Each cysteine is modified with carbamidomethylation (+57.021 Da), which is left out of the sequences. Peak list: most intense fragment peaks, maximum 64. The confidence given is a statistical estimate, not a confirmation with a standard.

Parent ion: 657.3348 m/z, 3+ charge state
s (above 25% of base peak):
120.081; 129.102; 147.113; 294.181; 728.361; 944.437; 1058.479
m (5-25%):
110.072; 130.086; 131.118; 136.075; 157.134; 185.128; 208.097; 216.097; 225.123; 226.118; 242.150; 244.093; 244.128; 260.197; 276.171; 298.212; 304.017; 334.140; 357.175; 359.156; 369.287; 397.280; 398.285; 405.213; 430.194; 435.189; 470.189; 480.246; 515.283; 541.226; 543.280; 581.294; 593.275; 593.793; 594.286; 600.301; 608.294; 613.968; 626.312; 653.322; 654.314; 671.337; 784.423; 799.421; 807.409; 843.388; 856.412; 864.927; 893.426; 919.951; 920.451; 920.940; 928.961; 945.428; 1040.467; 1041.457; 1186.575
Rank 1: IQDKDAIKNTDFTGEFK
Posterior probability: 0.99
PTMs: none | Elemental formula: C87H136N22O30 | Intensity explained: 74% | Backbone bonds with an ion: 14 of 16 | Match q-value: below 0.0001 | Protein: 50S ribosomal protein L22 (HCBAA847_1268, A0AAI8QGC0) | Protein positions: 137-153 | Protein's organism: Helicobacter cinaedi | Neutral mass: 1968.983 Da | Stretches of unproven order: K4-D5, G14-E15
Assigned peaks: immonium F = 120.081 | y1-H2O = 129.102 | y1-NH3 = 130.086 | y1 = 147.113 | int(AI-CO) = 157.134 | int(AI) = 185.128 | int(NT) = 216.097 | b2-NH3 = 225.123 | b2 = 242.150 | int(QD) = 244.093 | int(DK) = 244.128 | y2-H2O = 276.171 | y2 = 294.181 | int(GEF) = 334.140 | b3 = 357.175 | int(DKD) = 359.156 | y3-H2O = 405.213 | int(DKDA) = 430.194 | int(FTGE) = 435.189 | y4 = 480.246 | y5 = 581.294 | y10++ = 593.793 | b5 = 600.301 | b6-H2O = 653.322 | b6-NH3 = 654.314 | b6 = 671.337 | y6 = 728.361 | b7 = 784.423 | y14++ = 807.409 | y7 = 843.388 | y15-NH3++ = 856.412 | y15++ = 864.927 | y16-H2O++ = 919.951 | y16-H2O++ iso1 = 920.451 | y16++ = 928.961 | y8 = 944.437 | y9-H2O = 1040.467 | y9-NH3 = 1041.457 | y9 = 1058.479 | y10 = 1186.575

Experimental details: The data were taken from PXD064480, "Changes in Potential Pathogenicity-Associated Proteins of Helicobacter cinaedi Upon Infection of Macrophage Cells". The sample is from Helicobacter cinaedi CCUG 18818 = ATCC BAA-847. Sample conditions: strain: ATCC BAA-847. Digestion of the proteins employed trypsin. Instrument for these spectra: Q Exactive HF.